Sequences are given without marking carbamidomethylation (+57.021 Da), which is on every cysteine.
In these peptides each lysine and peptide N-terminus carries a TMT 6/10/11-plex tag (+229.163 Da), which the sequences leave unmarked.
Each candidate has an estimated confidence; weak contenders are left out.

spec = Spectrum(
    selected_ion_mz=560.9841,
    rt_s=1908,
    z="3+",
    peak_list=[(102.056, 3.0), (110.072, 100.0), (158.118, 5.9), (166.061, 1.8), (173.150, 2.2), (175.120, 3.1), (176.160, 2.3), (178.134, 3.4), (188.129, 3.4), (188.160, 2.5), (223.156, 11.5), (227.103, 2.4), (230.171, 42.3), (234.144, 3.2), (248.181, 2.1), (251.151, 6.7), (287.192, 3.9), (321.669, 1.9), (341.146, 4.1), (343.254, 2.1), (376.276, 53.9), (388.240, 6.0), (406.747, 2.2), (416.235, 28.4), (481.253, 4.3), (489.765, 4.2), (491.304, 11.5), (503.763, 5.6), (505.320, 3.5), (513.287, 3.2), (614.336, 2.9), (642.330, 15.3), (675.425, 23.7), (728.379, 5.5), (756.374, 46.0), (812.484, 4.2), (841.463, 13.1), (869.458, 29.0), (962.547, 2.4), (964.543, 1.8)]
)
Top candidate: GEPENLHIADK (very strong, 99%)
PTMs: only the fixed ones
Elemental formula: C68[13C]8H123N17[15N]2O23
Monoisotopic mass: 1679.9248 Da
Share of listed intensity explained: 89%
Cleavages seen: 9 of 10
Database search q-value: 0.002
Termini: one end was not made by the enzyme
Order taken from the database: I8-A9
Labelled peaks: 102.06 immonium E, 110.07 immonium H, 223.16 internal LH-28, 227.10 internal EP, 230.17 tag ion, 251.15 internal LH, 287.19 b1, 341.15 internal PEN, 376.28 y1, 388.24 a2, 406.75 y5^2+, 416.24 b2, 491.30 y2, 503.76 b7^2+, 513.29 b3, 614.34 a4, 642.33 b4, 675.43 y4, 728.38 a5, 756.37 b5, 812.48 y5, 841.46 a6, 869.46 b6

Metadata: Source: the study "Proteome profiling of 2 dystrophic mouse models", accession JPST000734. organism=Mus musculus. Experimental condition: strain: C57BL/6 background; material: tibialis anterior muscle; health: mixed: healthy and Duchenne muscular dystrophy models; time: 16 weeks of age; multiplexed genotypes: wild type, mdx, mdx52 (3 mice each); fraction: IEF fraction 56. The protease here was trypsin. Precursors were fragmented using HCD; instrument: Q Exactive.